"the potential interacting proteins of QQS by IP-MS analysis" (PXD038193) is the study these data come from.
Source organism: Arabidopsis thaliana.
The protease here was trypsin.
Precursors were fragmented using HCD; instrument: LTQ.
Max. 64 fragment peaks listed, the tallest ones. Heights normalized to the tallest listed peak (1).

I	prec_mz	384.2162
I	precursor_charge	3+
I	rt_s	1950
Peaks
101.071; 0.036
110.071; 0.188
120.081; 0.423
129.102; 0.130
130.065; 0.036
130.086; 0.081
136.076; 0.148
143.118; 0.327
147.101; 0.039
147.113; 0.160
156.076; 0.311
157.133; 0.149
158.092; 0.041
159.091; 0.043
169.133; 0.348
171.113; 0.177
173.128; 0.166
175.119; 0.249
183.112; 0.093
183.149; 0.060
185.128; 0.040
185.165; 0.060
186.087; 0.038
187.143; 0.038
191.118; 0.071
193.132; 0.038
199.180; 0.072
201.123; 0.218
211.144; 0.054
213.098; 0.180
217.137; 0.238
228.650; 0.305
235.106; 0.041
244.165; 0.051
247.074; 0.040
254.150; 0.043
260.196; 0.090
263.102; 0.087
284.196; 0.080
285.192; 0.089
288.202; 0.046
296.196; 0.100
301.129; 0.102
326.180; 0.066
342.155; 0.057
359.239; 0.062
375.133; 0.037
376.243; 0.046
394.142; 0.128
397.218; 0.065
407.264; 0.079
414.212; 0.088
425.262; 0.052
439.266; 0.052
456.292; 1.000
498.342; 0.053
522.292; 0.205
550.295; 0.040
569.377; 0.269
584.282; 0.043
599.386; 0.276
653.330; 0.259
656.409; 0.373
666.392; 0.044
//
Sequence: LYHLQVALGH, probability 0.35; else VAIGSQWVYK, probability 0.30
Measured neutral mass: 1149.627 Da
Marked peaks under the best match: 156.076 (y1+) | 213.098 (y2+) | 326.180 (y3+) | 397.218 (y4+) | 414.212 (b3+) | 101.071 (immonium Q) | 110.071 (immonium H) | 136.076 (immonium Y)